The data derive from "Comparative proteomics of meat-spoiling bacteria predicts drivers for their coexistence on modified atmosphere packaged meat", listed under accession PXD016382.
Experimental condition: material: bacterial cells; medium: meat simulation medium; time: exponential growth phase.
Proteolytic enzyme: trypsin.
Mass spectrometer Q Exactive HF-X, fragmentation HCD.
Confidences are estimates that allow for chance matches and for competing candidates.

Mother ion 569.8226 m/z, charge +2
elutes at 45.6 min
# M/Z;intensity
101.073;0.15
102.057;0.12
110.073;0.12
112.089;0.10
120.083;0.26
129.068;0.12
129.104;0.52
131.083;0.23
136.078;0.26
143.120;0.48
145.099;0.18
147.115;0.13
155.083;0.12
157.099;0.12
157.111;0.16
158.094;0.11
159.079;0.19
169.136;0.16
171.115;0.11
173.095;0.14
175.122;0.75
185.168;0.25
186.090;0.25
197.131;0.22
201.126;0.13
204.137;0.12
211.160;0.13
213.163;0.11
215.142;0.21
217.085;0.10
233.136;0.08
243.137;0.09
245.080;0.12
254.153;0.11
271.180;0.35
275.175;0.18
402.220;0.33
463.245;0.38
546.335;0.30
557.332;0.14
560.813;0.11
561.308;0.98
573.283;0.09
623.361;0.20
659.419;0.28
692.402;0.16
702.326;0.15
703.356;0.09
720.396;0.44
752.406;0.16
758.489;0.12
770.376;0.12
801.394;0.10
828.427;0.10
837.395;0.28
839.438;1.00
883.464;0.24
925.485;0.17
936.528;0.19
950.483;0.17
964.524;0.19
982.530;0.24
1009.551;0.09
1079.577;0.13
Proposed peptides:
- RVLGMYPFR (0.99)
Molecular formula: C53H83N15O11S; Theoretical neutral mass: 1137.6117 Da; Bond coverage: 6 of 8; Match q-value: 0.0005; Protein: Protein translocase subunit SecA (secA, A0A2X0R1Y7); Protein positions: 75-83; Species: Brochothrix thermosphacta; Precursor neutral mass: 1137.631 Da
Fragment matches:
| m/z | ion |
|---|---|
| 112.089 | imm R-NH3 |
| 120.083 | imm F |
| 136.078 | imm Y |
| 157.111 | y1-H2O+ |
| 158.094 | y1-NH3+ |
| 175.122 | y1+ |
| 402.220 | y3-NH3+ |
| 557.332 | b5+ |
| 560.813 | precursor-H2O++ |
| 561.308 | precursor-NH3++ |
| 692.402 | a6+ |
| 720.396 | b6+ |
| 770.376 | y6+ |
| 883.464 | y7+ |
| 936.528 | a8+ |
| 964.524 | b8+ |
| 982.530 | y8+ |
Probably co-isolated: GAGISETFTVR (2+, m/z 569.31): b2+ 129.068, b3+ 186.090, y5+ 623.361, y6+ 752.406, y7+ 839.438, y9+ 1009.551